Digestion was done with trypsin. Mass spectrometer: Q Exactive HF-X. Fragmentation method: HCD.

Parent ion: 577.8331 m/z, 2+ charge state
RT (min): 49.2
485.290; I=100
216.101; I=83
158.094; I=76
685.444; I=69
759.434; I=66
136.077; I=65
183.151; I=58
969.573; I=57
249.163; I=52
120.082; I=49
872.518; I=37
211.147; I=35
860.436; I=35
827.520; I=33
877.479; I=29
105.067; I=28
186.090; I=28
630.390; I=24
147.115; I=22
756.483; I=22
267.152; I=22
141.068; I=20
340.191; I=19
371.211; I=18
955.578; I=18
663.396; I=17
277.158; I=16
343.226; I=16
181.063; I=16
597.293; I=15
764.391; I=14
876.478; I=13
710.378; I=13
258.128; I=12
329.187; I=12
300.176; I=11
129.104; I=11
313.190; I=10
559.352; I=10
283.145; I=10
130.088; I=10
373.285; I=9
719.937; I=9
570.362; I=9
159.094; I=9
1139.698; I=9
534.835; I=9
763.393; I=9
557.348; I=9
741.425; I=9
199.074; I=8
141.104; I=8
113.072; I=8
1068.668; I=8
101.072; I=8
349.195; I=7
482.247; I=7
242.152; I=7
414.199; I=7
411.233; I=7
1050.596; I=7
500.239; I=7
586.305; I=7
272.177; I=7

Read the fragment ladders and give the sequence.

Precursor record: m/z 577.8331 | charge 2+ | neutral mass 1153.652 Da.

From the C-terminus, the y series, with water plus one proton (19.018) as its origin:
y1 147.115: +128.097 = K
y3 373.285: +226.170 = a mass that would fit L/I + L/I
y? 559.352: +186.067 = possibly W, or A + D, or E + G
y? 630.390: +71.038 = A
y? 759.434: +129.044 = E
y? 872.518: +113.084 = L/I
y? 969.573: +97.055 = P
Going from the last y ion to the whole peptide (MH+): 185.09 = possibly A + N, or G + Q

The b series is read from the N-terminus and starts from a proton (1.007):
b2 186.090: +185.083 = possibly A + N, or G + Q
b3 283.145: +97.055 = P

That gives [185.083]PLEA[186.067][226.170]K; these steps do not settle the rest. L = Leu or Ile.

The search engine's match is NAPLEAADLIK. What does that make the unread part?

- NA: calculated 185.080, observed 185.083
- AD: calculated 186.064, observed 186.067
- LI: calculated 226.168, observed 226.170
Calculated mass 1153.634 Da; observed 1153.652 Da.

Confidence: very high
Interpreted peaks:
147.12 y1 +K
373.29 y3 +LI
559.35 y5 +AD
630.39 y6 +A
759.43 y7 +E
872.52 y8 +L
969.57 y9 +P
485.29 y9^2+
186.09 b2 +NA
283.15 b3 +P
129.10 y1-H2O
130.09 y1-NH3
741.43 y7-H2O
371.21 y7-H2O^2+
158.09 a2
340.19 int. PLE
597.29 int. PLEAAD